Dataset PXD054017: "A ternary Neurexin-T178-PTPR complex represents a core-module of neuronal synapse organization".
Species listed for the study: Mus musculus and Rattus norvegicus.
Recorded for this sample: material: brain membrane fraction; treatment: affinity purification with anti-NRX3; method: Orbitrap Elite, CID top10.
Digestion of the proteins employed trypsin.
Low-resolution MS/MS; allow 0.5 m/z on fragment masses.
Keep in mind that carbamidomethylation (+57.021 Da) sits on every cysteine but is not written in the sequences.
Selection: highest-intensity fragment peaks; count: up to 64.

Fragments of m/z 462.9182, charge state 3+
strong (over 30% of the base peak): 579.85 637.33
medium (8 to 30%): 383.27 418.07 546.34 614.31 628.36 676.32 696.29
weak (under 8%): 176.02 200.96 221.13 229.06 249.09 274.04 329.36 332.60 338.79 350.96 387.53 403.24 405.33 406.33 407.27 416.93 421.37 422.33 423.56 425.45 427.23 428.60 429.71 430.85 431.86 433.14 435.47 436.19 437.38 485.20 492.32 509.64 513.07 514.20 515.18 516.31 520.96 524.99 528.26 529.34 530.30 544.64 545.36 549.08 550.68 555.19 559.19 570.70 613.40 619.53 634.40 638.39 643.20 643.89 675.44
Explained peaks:
* 418.07 = y4
* 546.34 = y5 +Q
* 579.85 = y10²⁺
* 637.33 = y11²⁺ +S(fo)
* 229.06 = b2 +IS(fo)
* 613.40 = b5 +VRE
* 628.36 = y11-H2O²⁺
Possible peptides: {"IS(fo)VREPMQTGIK": 0.90}
Elemental formula: C59H103N17O19S; Calculated monoisotopic mass: 1385.7337 Da; Share of listed intensity explained: 46%; Backbone bonds with an ion: 5 of 11; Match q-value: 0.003